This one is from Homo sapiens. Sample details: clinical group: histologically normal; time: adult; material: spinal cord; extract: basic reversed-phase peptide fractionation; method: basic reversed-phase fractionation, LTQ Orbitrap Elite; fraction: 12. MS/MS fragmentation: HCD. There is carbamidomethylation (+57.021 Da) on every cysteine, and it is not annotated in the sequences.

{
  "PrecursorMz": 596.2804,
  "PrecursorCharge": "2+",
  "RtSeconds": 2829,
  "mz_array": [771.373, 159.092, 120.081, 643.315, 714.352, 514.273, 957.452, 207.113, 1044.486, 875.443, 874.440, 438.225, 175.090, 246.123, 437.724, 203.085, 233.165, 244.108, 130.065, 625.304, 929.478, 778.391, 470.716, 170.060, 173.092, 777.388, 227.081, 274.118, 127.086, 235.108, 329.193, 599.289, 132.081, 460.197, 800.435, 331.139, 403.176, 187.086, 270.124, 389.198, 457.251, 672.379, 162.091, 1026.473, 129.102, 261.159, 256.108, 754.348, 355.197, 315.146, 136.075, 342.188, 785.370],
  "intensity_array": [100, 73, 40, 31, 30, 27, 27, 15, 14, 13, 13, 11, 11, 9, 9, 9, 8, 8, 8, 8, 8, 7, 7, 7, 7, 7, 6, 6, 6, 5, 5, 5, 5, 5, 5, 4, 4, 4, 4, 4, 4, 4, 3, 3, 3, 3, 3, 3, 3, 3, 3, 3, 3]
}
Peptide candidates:
#1 FSWGAEGQRPG (99%)
Modifications: none
Calculated mass: 1190.5469 Da
Matched intensity: 72%
Bond coverage: 9 of 10
Measured neutral mass: 1190.546 Da
Ions assigned:
- imm. F, 120.081
- imm. W, 159.092
- y2, 173.092
- a2, 207.113
- b2, 235.108
- int. WG, 244.108
- int. SW-CO, 246.123
- int. SW-H2O, 256.108
- int. SW, 274.118
- int. WGA, 315.146
- y3, 329.193
- int. SWG, 331.139
- int. GQR, 342.188
- b3-H2O, 403.176
- y4, 457.251
- b4-H2O, 460.197
- y9-NH3²⁺, 470.716
- y5, 514.273
- y6-H2O, 625.304
- y6, 643.315
- y7, 714.352
- y8-NH3, 754.348
- y8, 771.373
- y9, 957.452
- y10-H2O, 1026.473
- y10, 1044.486